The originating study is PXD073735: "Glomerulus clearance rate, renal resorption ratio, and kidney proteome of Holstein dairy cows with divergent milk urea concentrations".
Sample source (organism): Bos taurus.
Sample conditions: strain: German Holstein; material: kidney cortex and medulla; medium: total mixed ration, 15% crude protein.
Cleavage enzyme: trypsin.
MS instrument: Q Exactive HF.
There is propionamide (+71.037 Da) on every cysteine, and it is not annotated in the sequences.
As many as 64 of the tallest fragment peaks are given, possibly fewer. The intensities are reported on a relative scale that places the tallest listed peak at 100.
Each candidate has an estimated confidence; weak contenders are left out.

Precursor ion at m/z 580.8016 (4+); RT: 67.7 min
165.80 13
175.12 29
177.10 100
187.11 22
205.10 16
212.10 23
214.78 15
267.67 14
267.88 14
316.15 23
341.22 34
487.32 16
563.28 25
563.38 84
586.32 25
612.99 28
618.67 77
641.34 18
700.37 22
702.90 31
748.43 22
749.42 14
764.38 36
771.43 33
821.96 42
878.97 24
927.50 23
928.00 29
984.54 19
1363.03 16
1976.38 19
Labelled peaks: 175.12: y(1) +R | 702.90: y(11) 2+ | 771.43: y(12) 2+ +H | 821.96: y(13) 2+ +T | 878.97: y(14) 2+ +N | 586.32: y(14) 3+ | 927.50: y(15) 2+ +P | 618.67: y(15) 3+ | 205.10: b(2) +GF | 177.10: a(2) | 212.10: internal-PN | 341.22: internal-VQL | 928.00: y(15) 2+ isotope
Candidate: GFFDPNTHENLTYVQLLRR
Match probability: 90%
Modified residues: none | Share of listed intensity explained: 54% | Cleavages seen: 7 of 18 | Source protein: Epiplakin 1 (EPPK1, A0A3Q1LMV9) | Taxon: Bos taurus | Neutral mass: 2319.177 Da | Order taken from the database: G1-F2, F3-D4, E9-R18